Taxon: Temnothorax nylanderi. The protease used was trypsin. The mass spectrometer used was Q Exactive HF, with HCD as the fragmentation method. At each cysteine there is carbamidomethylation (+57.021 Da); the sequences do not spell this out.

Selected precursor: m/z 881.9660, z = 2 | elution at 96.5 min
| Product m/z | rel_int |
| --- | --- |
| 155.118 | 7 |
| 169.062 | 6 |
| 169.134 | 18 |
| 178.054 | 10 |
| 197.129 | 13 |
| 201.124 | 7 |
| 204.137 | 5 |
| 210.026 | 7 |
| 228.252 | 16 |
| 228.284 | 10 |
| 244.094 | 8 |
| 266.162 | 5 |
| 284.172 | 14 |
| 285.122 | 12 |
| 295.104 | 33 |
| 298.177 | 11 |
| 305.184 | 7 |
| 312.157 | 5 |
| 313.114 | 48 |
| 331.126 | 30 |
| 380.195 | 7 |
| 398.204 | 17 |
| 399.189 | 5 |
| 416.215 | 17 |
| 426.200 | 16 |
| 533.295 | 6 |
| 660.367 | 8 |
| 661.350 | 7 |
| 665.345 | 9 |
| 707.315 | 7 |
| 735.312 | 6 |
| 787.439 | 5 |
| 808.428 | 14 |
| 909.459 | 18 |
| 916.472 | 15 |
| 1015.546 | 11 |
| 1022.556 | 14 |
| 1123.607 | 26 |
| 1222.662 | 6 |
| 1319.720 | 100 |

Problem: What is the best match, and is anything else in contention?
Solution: EGGSIPVTLTFQEVTGK (confidence 0.99)

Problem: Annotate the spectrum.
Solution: b2-H2O (169.062), internal PV-CO (169.134), internal PV (197.129), internal SI (201.124), y2 (204.137), b3 (244.094), internal SIP (298.177), y3 (305.184), b4-H2O (313.114), b4 (331.126), b5-H2O (426.200), y5 (533.295), y12++ (660.367), y6 (661.350), y7 (808.428), y8 (909.459), y9 (1022.556), y10 (1123.607), y11 (1222.662), y12 (1319.720)

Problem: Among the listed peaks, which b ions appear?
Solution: b3 and b4.

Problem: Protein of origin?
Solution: Cytosolic non-specific dipeptidase (LOC112455172, A0A6J1PSE8, Temnothorax curvispinosus), residues 418 to 434; the same sequence is also encoded elsewhere (other genes: 1).

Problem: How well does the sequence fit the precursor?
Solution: Expected m/z 881.9647; deviation +1.5 ppm.